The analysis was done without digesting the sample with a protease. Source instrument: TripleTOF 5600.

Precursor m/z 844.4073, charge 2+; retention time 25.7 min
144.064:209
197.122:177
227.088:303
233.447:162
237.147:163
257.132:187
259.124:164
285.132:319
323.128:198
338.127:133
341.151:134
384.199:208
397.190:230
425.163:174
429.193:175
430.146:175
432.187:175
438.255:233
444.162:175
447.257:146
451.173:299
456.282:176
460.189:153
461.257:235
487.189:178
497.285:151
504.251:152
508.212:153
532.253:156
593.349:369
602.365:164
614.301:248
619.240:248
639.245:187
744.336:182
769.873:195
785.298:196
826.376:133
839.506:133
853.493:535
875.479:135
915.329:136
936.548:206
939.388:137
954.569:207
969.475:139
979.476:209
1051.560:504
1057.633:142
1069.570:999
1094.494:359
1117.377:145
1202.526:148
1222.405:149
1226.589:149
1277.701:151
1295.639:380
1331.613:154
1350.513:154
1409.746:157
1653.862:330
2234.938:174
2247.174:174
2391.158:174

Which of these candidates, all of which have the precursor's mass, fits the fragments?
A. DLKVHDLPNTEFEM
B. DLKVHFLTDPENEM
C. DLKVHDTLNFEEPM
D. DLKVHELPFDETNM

DLKVHFLTDPENEM, listed as B.

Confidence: 99%
Peak identities:
y5 619.240
y11 1331.613
b4 456.282
b5 593.349
b7 853.493
b8 954.569
b9 1069.570
b11 1295.639
b12 1409.746
b13²⁺ 769.873
b4-H2O 438.255
b8-H2O 936.548
b9-H2O 1051.560
b11-H2O 1277.701
internal PEN 341.151
internal VHF 384.199
internal VHFL 497.285